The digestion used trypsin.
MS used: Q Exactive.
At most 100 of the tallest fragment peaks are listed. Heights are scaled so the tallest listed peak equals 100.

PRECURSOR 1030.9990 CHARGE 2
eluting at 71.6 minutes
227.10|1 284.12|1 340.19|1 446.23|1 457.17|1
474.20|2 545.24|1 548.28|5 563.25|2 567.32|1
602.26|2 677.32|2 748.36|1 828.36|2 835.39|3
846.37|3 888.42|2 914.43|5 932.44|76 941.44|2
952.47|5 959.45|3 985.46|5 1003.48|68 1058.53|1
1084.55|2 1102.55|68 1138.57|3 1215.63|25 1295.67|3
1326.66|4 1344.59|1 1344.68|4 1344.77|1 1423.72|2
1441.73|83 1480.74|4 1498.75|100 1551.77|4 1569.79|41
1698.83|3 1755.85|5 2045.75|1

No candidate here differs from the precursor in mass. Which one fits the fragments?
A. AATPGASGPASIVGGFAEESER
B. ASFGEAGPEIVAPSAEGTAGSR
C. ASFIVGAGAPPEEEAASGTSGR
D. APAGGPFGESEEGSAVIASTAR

(B)
Counting the matched b and y ions gives 0 for A, 17 for B, 2 for C and 1 for D.

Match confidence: 0.99
Ions assigned: 227.10 (int(PE)) | 284.12 (int(GPE)) | 340.19 (int(PEI)) | 474.20 (b5-H2O) | 545.24 (b6-H2O) | 548.28 (y6) | 563.25 (b6) | 602.26 (b7-H2O) | 677.32 (y7) | 748.36 (y8) | 828.36 (b9-H2O) | 835.39 (y9) | 846.37 (b9) | 914.43 (y10-H2O) | 932.44 (y10) | 941.44 (b10-H2O) | 959.45 (b10) | 985.46 (y11-H2O) | 1003.48 (y11) | 1084.55 (y12-H2O) | 1102.55 (y12) | 1215.63 (y13) | 1326.66 (y14-H2O) | 1344.68 (y14) | 1423.72 (y15-H2O) | 1441.73 (y15) | 1480.74 (y16-H2O) | 1498.75 (y16) | 1551.77 (y17-H2O) | 1569.79 (y17) | 1698.83 (y18) | 1755.85 (y19)